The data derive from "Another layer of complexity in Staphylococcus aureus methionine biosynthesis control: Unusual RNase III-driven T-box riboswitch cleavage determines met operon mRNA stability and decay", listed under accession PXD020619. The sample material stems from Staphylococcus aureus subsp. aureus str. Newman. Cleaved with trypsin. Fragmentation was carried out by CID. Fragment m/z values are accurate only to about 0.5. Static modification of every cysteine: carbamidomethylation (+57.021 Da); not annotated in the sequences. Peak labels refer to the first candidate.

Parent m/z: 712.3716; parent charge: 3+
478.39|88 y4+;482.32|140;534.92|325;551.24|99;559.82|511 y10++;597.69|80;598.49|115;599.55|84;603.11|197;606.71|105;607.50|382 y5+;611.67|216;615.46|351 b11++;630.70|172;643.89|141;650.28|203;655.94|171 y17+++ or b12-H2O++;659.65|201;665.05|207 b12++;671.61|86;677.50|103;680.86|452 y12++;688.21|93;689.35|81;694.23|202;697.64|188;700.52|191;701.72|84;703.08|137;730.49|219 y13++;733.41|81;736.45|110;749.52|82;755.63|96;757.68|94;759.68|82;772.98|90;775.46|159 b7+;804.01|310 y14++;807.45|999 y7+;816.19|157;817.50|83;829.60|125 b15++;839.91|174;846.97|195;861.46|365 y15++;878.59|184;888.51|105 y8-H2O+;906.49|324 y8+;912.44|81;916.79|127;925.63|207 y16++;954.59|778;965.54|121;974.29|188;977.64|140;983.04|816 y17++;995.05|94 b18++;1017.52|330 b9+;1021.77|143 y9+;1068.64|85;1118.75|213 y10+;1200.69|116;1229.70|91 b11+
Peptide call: AVDQDFVKNPDVTVEAFLK
Conf.: almost certain, 99%
Monoisotopic mass: 2134.0946 Da | Precursor mass error: -0.8 ppm | Neutral mass: 2134.093 Da | Termini: one end was not made by the enzyme | Residues the ladder does not order: A1-V2, K8-N9, T13-V14, A16-L18